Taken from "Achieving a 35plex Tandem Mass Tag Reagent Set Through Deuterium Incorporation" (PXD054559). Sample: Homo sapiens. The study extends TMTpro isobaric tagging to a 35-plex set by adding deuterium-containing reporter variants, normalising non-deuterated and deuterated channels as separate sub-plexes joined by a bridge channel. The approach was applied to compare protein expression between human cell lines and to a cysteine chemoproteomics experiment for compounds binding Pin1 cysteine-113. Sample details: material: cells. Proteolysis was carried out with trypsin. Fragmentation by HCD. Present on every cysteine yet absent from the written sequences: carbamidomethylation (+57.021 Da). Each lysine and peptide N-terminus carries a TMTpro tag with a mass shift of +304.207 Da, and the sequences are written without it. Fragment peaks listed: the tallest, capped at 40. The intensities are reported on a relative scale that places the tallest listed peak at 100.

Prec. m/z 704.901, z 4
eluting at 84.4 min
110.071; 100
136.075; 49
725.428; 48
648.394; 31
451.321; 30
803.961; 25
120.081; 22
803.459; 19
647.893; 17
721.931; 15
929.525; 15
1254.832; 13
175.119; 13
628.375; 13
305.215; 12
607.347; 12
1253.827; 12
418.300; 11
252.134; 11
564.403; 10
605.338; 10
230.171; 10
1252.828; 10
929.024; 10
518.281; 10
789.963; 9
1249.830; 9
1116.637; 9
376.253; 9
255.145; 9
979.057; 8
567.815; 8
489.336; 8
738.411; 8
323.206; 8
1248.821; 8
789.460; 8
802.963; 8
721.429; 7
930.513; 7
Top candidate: LLQGRPPLDFYPPGVHPSGLVPR
Assignment confidence: highly likely, 90%
Formula: C126[13C]7H207N33[15N]2O32
Theoretical neutral mass: 2815.5822 Da
Share of listed intensity explained: 49%
Cleavages seen: 7 of 22
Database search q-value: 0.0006
Protein match: Protein PRRC2A (PRRC2A, P48634)
Organism: Homo sapiens
Precursor neutral mass: 2815.575 Da
Order not shown by the fragments: L2-D9, P12-H16, S18-P22
Explained peaks:
110.071; 100 H immonium
136.075; 49 Y immonium
725.428; 48 y7
648.394; 31 n/a
451.321; 30 n/a
803.961; 25 n/a
120.081; 22 F immonium
803.459; 19 n/a
647.893; 17 b9^2
721.931; 15 n/a
929.525; 15 n/a
1254.832; 13 n/a
175.119; 13 y1
628.375; 13 y6
305.215; 12 cleaved tag
607.347; 12 n/a
1253.827; 12 n/a
418.300; 11 b1
252.134; 11 internal PPG
564.403; 10 n/a
605.338; 10 n/a
230.171; 10 n/a
1252.828; 10 n/a
929.024; 10 n/a
518.281; 10 n/a
789.963; 9 n/a
1249.830; 9 n/a
1116.637; 9 n/a
376.253; 9 n/a
255.145; 9 y2-17
979.057; 8 n/a
567.815; 8 n/a
489.336; 8 n/a
738.411; 8 n/a
323.206; 8 n/a
1248.821; 8 n/a
789.460; 8 n/a
802.963; 8 b11^2
721.429; 7 b10^2
930.513; 7 n/a